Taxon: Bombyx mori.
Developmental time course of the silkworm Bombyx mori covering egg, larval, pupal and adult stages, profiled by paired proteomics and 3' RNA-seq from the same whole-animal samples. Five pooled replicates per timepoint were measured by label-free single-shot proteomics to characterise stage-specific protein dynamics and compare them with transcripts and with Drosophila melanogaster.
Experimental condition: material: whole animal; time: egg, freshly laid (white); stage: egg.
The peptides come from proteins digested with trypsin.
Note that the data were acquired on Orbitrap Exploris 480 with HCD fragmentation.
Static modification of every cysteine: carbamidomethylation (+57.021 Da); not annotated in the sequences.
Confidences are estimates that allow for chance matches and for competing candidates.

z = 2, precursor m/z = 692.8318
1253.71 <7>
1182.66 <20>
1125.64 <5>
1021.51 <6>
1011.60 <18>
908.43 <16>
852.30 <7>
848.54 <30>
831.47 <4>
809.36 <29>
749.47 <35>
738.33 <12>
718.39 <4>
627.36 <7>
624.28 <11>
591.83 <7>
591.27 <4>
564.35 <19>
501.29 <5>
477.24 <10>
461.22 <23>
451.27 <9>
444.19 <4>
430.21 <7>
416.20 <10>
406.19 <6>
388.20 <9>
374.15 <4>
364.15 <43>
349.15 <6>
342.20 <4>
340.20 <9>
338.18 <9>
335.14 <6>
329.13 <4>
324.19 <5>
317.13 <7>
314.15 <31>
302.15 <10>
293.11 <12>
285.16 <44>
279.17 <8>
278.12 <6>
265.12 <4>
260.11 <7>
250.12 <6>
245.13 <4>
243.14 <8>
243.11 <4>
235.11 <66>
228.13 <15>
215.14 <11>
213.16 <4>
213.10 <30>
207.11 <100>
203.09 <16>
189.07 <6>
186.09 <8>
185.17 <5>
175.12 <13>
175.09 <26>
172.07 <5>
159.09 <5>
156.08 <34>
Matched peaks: 156.08 is y1 +H, 213.10 is y2 +G, 314.15 is y3 +T, 461.22 is y4 +F, 624.28 is y5 +Y, 738.33 is y6 +N, 809.36 is y7 +A, 908.43 is y8 +V, 1021.51 is y9 +L, 235.11 is b2 +AY, 364.15 is b3 +E, 477.24 is b4 +L, 207.11 is a2, 185.17 is internal LV-CO, 186.09 is internal AN, 213.16 is internal LV, 215.14 is internal EL-CO, 243.14 is internal EL, 250.12 is internal NY-CO, 265.12 is internal YE-CO, 278.12 is internal NY, 285.16 is internal VAN, 293.11 is internal YE, 324.19 is internal ELV-H2O, 342.20 is internal ELV, 349.15 is internal ANY
Top candidate: AYELVANYFTGH
P(correct): 99%
Modified residues: none; Calculated monoisotopic mass: 1383.6459 Da; Precursor mass error: +2.3 ppm; Share of listed intensity explained: 59%; Backbone bonds with an ion: 10 of 11; Precursor neutral mass: 1383.649 Da; Stretches of unproven order: A1-Y2